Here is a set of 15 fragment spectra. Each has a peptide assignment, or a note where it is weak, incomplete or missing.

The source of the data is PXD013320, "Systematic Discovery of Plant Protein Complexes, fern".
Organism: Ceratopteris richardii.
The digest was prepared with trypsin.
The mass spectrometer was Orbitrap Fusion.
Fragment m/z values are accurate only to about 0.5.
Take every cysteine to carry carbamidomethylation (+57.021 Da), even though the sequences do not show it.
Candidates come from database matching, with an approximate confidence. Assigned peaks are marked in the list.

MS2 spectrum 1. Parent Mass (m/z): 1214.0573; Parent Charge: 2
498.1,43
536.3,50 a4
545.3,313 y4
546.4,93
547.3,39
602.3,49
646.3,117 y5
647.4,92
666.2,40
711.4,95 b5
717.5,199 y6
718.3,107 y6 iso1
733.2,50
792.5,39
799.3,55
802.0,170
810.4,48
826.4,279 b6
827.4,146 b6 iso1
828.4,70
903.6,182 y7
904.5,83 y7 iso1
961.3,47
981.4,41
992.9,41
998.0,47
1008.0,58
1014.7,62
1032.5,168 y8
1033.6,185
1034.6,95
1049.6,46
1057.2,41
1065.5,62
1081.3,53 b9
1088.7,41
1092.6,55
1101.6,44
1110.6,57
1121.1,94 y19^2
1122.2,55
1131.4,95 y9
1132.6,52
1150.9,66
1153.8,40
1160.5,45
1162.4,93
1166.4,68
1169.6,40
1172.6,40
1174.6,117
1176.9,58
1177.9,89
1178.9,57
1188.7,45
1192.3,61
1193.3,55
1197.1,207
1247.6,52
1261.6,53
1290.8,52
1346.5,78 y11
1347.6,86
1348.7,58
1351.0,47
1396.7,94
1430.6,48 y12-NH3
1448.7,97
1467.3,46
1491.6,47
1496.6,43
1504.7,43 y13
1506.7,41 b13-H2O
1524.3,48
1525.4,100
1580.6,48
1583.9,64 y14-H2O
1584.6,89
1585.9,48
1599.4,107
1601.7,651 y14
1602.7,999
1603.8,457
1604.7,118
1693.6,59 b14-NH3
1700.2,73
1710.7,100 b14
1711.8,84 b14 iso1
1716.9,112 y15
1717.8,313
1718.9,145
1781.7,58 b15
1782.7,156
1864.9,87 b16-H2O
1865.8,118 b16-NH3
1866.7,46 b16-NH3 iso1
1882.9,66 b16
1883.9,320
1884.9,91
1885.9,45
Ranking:
1. WVDYFDPGTQSVEWATPWSR [99%]
Calculated mass: 2426.0968 Da; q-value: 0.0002; Neutral mass: 2426.100 Da

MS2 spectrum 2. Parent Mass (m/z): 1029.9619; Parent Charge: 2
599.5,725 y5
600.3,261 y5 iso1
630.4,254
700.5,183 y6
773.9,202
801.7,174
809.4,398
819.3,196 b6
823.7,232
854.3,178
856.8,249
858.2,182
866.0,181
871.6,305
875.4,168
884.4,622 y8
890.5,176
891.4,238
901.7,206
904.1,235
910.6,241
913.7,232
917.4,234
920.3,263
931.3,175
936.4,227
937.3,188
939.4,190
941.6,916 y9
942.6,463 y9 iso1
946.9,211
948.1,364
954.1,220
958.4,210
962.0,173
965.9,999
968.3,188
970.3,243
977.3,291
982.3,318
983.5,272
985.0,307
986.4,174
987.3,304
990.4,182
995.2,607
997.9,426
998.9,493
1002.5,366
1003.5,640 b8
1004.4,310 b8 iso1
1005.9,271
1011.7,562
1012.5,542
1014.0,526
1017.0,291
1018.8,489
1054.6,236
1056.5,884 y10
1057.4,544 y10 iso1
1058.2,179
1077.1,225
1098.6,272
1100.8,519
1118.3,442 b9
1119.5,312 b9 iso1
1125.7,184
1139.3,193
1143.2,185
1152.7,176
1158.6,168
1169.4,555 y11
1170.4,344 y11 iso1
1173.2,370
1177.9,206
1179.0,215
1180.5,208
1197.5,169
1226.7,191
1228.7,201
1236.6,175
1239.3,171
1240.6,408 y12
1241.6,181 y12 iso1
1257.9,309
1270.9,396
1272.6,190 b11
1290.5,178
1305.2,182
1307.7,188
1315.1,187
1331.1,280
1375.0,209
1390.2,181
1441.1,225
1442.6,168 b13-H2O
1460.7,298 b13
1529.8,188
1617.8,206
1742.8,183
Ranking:
1. DMYDFM(+15.99)ALDGPSTPVIDR [50%]
2. DM(+15.99)YDFMALDGPSTPVIDR [40%]
These differ only in where the modification sits.
Protein match: 1,4-alpha-glucan branching enzyme (KP509_17G017100, A0A8T2SVY4); Neutral mass: 2057.909 Da

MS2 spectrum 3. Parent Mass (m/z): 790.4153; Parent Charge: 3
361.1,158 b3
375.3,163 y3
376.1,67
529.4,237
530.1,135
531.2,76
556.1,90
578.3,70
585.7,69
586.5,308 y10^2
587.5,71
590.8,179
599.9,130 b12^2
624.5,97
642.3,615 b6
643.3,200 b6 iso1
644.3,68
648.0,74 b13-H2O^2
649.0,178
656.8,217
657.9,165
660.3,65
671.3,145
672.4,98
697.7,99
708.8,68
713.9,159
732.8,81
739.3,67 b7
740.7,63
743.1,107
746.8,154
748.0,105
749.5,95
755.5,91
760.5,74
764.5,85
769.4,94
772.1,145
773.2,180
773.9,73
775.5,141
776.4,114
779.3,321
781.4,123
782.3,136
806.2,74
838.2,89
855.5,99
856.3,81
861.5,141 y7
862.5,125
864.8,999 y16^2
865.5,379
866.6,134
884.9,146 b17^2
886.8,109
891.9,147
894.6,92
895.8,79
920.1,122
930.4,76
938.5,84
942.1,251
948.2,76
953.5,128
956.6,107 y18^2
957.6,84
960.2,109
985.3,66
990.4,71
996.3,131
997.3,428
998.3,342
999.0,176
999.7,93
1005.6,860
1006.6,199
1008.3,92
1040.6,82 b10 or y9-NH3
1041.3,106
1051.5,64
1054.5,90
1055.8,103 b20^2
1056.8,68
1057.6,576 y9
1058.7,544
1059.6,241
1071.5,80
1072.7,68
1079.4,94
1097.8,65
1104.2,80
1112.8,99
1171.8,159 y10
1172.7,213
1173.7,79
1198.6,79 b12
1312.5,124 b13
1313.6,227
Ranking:
1. VNM(+15.99)PPSPPGFSANPVIM(+15.99)LLDLK [99%]
Calculated mass: 2368.2171 Da; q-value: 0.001; Neutral mass: 2368.224 Da

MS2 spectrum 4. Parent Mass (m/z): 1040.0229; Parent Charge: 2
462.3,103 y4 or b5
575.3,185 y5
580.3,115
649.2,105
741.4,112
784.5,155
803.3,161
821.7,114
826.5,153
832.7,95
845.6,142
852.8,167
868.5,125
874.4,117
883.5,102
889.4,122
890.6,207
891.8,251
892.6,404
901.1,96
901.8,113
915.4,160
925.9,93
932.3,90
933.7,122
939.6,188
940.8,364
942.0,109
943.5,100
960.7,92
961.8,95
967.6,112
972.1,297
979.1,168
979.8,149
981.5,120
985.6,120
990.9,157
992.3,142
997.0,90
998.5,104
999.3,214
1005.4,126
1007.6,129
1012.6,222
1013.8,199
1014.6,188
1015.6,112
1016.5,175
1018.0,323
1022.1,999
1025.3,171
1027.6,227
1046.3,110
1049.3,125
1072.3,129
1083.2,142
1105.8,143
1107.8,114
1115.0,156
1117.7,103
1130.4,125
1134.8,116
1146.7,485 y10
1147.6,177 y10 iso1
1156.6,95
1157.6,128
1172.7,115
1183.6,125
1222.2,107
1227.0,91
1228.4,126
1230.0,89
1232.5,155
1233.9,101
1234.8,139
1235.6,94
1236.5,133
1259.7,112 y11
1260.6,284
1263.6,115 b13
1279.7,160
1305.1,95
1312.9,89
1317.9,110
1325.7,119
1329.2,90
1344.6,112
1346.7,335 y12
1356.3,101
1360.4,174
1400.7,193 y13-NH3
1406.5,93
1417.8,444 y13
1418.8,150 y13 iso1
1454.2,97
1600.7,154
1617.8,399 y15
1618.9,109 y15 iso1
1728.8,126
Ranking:
1. AGM(+15.99)SVTVASIENSLQIEASR [90%]
Calculated mass: 2078.0314 Da; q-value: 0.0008; Protein match: DJ-1/PfpI domain-containing protein (KP509_37G011600, A0A8T2Q6A4); Neutral mass: 2078.031 Da

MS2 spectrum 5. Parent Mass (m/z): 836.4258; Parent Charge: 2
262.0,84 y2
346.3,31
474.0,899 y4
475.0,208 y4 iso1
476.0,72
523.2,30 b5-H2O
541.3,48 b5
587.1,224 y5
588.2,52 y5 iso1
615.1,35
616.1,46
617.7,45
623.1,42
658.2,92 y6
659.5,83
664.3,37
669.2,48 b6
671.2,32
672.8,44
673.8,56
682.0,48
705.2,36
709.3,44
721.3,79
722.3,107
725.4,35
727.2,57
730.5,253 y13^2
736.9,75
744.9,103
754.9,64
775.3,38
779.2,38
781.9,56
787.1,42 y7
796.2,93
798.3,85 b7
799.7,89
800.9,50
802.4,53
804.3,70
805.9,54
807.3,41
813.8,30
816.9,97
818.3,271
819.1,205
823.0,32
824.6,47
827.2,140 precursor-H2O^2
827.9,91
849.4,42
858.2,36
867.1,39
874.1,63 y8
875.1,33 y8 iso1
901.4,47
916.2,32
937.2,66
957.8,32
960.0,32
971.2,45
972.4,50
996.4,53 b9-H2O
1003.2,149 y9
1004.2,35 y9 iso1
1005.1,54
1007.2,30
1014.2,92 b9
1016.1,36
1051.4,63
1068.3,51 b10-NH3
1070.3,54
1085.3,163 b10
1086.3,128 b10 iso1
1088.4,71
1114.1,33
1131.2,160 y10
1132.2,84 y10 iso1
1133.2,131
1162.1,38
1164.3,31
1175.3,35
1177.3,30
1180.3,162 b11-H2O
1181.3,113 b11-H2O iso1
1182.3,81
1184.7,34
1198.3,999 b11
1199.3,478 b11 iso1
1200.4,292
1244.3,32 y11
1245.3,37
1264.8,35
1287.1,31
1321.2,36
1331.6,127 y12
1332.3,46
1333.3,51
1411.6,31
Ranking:
1. IVQSLQESEALPDDK [99%]
Calculated mass: 1670.8363 Da; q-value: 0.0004; Protein match: transaldolase (KP509_29G020100, A0A8T2R5A9); Neutral mass: 1670.837 Da

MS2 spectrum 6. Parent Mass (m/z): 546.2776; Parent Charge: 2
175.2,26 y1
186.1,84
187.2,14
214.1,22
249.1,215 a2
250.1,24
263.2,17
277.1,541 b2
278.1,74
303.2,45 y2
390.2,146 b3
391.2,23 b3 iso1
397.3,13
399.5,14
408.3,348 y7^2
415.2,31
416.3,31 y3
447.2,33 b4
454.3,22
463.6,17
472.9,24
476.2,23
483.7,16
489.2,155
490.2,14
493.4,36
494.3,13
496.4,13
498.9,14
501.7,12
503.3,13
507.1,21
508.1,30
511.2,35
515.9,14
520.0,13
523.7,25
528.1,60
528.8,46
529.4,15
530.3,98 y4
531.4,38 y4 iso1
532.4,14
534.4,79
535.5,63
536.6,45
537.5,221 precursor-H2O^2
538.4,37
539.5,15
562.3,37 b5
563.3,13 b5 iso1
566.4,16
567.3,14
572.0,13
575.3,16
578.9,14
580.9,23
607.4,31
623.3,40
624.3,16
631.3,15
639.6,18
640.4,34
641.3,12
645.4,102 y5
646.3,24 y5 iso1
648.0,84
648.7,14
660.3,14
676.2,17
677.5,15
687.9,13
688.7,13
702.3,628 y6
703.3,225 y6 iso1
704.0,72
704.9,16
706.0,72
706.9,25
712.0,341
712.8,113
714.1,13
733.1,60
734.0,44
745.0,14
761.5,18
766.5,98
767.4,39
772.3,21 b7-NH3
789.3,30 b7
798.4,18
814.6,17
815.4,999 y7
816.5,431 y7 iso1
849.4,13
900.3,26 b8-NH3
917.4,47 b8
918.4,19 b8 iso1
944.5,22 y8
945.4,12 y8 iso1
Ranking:
1. FEIGDNLQR [99%]
Calculated mass: 1090.5407 Da; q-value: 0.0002; Neutral mass: 1090.541 Da

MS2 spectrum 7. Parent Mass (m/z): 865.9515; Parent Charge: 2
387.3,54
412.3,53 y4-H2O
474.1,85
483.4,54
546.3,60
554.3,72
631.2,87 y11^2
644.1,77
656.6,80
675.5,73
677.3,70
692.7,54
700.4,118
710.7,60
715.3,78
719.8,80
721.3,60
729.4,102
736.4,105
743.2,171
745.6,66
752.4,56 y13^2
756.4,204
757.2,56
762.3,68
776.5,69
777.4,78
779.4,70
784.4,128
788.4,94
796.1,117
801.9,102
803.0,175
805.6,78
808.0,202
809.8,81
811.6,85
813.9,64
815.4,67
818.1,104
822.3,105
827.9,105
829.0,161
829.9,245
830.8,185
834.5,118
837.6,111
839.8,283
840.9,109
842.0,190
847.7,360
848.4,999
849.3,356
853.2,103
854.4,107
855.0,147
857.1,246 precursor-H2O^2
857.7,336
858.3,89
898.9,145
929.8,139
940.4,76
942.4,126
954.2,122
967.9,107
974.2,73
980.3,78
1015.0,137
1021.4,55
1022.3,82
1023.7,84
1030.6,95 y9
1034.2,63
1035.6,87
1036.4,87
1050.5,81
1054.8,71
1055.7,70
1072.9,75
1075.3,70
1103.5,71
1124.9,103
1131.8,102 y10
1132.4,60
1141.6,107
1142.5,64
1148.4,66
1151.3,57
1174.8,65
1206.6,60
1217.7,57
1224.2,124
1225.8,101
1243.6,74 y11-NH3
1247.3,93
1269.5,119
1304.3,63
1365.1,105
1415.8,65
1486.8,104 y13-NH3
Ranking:
1. VQGWETEDVKEIAVK [90%]
Calculated mass: 1729.8887 Da; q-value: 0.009; Protein match: Adenosine kinase (KP509_22G070900, A0A8T2S685); Neutral mass: 1729.888 Da

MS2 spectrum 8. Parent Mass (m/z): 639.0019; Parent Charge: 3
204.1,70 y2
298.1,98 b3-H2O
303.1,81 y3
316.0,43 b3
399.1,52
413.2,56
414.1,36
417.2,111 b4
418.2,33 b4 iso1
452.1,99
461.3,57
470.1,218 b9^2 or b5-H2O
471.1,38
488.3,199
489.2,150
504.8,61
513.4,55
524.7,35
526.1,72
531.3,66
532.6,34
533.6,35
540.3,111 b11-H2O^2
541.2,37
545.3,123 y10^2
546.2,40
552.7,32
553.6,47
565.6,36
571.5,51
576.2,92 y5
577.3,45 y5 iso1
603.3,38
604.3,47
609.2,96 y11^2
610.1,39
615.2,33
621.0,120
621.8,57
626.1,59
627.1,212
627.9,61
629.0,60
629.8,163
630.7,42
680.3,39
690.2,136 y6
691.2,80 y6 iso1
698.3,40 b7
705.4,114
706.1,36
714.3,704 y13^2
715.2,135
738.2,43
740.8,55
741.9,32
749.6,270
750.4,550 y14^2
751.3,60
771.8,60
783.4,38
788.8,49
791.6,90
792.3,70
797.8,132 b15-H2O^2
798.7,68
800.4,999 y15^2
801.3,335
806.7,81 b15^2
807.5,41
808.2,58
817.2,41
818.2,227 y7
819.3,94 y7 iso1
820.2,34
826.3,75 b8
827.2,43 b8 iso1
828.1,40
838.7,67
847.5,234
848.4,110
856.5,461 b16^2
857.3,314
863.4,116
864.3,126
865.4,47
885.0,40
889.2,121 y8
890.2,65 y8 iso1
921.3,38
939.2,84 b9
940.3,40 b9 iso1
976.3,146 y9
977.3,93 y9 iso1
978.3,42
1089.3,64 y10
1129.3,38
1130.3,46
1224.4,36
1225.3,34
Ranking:
1. DSLTAPIQISAQNSWVGK [99%]
Calculated mass: 1913.9847 Da; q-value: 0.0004; Neutral mass: 1913.984 Da

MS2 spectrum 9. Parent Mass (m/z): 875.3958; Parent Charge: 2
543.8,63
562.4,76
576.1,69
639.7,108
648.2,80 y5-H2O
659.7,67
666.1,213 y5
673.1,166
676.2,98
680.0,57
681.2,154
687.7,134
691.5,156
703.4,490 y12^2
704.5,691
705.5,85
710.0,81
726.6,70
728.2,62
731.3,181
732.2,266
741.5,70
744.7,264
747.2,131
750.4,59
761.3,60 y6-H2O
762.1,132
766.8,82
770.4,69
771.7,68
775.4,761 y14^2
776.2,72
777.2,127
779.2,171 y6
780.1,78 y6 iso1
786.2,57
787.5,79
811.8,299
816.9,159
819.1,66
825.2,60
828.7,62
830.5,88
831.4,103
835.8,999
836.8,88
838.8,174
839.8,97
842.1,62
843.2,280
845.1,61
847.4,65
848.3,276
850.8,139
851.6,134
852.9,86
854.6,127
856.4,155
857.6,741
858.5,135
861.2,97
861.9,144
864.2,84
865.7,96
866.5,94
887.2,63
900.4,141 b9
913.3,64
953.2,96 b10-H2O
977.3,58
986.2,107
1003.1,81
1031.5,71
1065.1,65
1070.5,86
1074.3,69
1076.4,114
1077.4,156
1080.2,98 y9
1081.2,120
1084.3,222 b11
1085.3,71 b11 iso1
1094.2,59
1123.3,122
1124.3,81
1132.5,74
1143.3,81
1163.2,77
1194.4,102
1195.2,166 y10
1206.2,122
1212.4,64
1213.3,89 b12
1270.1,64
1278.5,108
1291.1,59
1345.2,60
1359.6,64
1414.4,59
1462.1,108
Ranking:
1. SLSGPLDDDAIEQM(+15.99)DK [99%]
Calculated mass: 1748.7775 Da; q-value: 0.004; Protein match: DUF1995 domain-containing protein (KP509_01G104600, A0A8T2VJG8); Neutral mass: 1748.777 Da

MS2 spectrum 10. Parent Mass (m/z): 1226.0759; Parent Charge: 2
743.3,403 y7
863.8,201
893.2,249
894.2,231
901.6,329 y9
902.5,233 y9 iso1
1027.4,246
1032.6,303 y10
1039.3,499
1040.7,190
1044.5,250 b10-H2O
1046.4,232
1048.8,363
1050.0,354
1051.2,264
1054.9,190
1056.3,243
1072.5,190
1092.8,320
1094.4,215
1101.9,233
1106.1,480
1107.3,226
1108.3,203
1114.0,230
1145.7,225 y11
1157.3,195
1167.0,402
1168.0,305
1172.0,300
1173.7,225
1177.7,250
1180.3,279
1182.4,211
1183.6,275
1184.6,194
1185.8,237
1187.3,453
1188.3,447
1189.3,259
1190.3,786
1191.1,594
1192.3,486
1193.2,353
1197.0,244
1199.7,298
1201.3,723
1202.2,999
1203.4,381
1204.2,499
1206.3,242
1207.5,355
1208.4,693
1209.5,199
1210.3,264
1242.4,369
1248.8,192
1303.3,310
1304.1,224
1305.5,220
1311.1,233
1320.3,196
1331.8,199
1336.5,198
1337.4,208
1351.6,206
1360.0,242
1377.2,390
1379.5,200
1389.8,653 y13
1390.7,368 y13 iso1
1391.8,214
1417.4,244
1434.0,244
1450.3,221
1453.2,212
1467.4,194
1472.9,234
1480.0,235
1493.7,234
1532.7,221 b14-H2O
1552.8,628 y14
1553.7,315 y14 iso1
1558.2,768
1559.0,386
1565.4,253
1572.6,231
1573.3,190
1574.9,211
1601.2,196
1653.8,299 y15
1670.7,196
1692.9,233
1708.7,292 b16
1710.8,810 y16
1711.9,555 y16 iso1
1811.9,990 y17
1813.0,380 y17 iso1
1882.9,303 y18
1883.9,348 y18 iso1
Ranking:
1. YGYNAATGTYEDLMSAGIIDPTK [99%]
Calculated mass: 2450.1312 Da; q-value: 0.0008; Neutral mass: 2450.137 Da

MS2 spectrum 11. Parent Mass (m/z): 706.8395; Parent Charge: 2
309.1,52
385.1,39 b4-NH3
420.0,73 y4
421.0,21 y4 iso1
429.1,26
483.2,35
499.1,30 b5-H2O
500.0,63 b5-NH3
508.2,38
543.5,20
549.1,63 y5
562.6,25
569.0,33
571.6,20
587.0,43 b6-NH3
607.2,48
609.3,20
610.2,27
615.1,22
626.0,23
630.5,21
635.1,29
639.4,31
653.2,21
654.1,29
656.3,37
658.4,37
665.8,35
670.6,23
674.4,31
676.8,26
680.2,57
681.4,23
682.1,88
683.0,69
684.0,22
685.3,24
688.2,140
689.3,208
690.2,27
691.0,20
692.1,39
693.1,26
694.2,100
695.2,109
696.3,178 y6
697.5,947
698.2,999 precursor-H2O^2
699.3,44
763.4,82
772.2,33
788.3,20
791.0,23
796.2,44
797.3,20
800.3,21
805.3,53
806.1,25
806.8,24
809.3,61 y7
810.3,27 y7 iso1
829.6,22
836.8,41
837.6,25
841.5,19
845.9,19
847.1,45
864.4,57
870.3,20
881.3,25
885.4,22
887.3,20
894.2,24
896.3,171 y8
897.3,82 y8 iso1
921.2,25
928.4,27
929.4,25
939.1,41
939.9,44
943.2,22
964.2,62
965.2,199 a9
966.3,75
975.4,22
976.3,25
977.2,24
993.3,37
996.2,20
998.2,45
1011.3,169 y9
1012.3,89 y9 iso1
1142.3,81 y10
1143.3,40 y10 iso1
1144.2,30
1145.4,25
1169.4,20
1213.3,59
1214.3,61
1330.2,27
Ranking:
1. QAAMDSLFESVSK [99%]
Calculated mass: 1411.6653 Da; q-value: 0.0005; Neutral mass: 1411.664 Da

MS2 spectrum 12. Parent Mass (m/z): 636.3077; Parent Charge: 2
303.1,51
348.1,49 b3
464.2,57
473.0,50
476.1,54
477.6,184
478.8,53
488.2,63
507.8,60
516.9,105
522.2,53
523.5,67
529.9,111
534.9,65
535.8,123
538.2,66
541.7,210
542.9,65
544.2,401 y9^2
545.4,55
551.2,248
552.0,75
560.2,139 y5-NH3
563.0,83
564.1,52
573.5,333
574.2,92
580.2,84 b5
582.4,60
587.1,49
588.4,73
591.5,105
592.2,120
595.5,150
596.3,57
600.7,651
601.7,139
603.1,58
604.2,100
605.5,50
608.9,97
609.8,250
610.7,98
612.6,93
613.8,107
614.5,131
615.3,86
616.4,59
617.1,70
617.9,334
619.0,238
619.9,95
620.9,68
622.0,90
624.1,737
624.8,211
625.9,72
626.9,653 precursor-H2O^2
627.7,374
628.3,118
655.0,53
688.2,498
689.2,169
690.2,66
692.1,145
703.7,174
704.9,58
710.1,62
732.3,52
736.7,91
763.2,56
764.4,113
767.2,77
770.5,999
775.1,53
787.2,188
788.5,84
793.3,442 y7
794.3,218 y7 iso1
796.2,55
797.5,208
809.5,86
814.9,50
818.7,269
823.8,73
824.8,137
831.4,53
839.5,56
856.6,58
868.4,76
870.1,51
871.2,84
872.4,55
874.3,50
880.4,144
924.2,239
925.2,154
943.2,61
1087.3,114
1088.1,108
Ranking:
1. LAYMTDTFGPR [90%]
Calculated mass: 1270.6016 Da; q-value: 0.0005; Protein match: Carboxypeptidase Q (KP509_15G019300, A0A8T2T3J2); Neutral mass: 1270.601 Da

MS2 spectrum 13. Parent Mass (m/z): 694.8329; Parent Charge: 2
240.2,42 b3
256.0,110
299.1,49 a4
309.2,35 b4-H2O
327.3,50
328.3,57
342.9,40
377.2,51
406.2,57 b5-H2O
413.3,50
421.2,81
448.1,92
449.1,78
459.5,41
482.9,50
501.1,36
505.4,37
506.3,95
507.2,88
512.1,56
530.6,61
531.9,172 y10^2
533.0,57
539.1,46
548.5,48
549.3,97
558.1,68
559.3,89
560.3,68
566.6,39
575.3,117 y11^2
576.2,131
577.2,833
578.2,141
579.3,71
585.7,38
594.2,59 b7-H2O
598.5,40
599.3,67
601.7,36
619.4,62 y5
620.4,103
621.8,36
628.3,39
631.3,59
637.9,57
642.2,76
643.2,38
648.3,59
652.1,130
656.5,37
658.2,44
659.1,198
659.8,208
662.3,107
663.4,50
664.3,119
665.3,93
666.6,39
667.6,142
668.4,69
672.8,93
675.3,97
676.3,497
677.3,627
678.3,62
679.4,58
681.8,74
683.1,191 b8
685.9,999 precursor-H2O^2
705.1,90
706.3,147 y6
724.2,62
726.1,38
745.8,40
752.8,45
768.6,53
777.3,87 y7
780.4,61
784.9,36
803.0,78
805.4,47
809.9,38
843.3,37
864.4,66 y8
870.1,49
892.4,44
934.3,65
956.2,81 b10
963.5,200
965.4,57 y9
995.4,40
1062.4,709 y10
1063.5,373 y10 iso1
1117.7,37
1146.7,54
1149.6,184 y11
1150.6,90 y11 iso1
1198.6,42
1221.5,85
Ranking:
1. APASPTSASWNSGR [99%]
Calculated mass: 1387.6480 Da; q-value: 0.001; Protein match: Glycosyl hydrolase family 32 N-terminal domain-containing protein (KP509_33G041100, A0A8T2QNV7); Neutral mass: 1387.651 Da

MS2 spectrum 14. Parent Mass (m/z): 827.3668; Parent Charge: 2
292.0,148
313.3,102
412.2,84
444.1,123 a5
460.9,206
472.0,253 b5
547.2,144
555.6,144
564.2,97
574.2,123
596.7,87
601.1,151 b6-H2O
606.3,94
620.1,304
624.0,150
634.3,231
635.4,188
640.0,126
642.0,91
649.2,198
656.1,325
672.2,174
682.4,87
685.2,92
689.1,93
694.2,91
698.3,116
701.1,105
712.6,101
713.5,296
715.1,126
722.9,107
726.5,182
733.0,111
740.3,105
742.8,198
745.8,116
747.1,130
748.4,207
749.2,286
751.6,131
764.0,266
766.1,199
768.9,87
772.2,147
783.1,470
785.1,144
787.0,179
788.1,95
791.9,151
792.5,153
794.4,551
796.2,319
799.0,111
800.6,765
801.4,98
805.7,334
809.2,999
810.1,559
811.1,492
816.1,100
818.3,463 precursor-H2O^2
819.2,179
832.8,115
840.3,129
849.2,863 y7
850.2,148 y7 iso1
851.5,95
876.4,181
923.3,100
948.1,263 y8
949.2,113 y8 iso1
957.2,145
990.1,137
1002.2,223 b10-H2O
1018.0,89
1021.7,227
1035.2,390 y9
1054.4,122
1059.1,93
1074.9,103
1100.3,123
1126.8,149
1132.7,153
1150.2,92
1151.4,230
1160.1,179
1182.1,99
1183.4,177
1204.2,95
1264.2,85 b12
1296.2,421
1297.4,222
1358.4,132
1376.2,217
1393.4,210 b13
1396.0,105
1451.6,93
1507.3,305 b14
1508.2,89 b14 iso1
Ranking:
1. TGAELM(+15.99)SVTNEDENK [99%]
Calculated mass: 1652.7199 Da; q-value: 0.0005; Neutral mass: 1652.719 Da

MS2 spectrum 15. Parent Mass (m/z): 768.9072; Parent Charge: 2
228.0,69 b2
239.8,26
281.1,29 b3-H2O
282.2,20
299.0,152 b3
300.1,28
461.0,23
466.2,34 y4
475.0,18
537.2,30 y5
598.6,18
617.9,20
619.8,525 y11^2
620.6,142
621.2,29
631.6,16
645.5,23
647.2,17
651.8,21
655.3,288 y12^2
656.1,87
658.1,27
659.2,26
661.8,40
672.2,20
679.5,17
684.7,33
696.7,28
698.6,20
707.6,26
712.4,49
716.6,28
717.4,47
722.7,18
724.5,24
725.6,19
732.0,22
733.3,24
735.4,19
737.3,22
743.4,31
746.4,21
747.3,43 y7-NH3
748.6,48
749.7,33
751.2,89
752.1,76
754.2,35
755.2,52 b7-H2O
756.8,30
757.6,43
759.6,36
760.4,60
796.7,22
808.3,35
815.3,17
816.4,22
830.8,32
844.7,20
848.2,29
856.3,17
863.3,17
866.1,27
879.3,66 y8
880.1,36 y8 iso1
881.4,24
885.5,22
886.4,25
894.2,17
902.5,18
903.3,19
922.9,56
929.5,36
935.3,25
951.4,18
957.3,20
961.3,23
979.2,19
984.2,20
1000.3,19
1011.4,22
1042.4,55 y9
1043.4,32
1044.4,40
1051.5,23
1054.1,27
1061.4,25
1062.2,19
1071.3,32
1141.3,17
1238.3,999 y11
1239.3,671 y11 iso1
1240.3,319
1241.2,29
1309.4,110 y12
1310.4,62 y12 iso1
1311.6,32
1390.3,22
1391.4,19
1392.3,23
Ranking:
1. NLAPVYDQVATAFK [99%]
Calculated mass: 1535.7984 Da; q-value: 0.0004; Protein match: protein disulfide-isomerase (KP509_12G069100, A0A8T2TLX0); Neutral mass: 1535.800 Da